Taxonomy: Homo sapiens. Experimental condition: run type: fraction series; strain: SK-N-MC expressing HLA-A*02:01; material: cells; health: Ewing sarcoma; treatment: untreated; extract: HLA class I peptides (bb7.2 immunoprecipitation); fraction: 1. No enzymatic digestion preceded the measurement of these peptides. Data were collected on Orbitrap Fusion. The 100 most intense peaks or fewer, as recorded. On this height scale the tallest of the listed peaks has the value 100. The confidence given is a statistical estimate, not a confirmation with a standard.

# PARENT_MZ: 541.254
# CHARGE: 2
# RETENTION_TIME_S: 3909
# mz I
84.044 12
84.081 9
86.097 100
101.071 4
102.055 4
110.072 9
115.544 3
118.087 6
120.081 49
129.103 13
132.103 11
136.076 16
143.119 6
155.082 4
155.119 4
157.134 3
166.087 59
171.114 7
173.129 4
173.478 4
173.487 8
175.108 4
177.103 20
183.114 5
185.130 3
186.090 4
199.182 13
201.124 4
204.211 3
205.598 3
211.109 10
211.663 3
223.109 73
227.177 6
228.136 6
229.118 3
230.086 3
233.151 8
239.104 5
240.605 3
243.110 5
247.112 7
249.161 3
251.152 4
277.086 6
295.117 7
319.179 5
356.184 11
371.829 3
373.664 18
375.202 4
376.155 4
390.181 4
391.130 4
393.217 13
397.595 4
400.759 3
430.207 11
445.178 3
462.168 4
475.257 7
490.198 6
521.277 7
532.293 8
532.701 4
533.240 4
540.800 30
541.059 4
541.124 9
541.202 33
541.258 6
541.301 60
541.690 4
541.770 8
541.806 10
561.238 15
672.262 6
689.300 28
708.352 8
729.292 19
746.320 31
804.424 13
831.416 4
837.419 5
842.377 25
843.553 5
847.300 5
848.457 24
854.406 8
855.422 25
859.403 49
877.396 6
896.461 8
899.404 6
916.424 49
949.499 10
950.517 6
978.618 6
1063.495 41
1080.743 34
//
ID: VM[Oxidation]ENAQGLGF, very strong
Modified residues: oxidation on M2; Elemental formula: C46H72N12O16S; Monoisotopic mass: 1080.4910 Da; Protein match: Haloacid dehalogenase-like hydrolase domain-containing 5 (HDHD5, Q9BXW7); Residues whose order the peaks leave open: V1-M2
Ion assignments: imm E-18 at 84.044, imm L/I at 86.097, imm Q at 101.071, imm E at 102.055, imm F at 120.081, internal-GL-28 at 143.119, y1 at 166.087, internal-GL at 171.114, b2-64 at 183.114, internal-NA at 186.090, y2 at 223.109, internal-GLG at 228.136, b2 at 247.112, internal-M[Oxidation]E at 277.086, y4-18 at 375.202, b3 at 376.155, internal-M[Oxidation]EN at 391.130, y4 at 393.217, internal-M[Oxidation]ENA at 462.168, b4 at 490.198, y5 at 521.277, a5 at 533.240, precursor(2+) at 541.258, b5 at 561.238, b6 at 689.300, b7-17 at 729.292, b7 at 746.320, b8-17 at 842.377, b8 at 859.403, b9-17 at 899.404, b9 at 916.424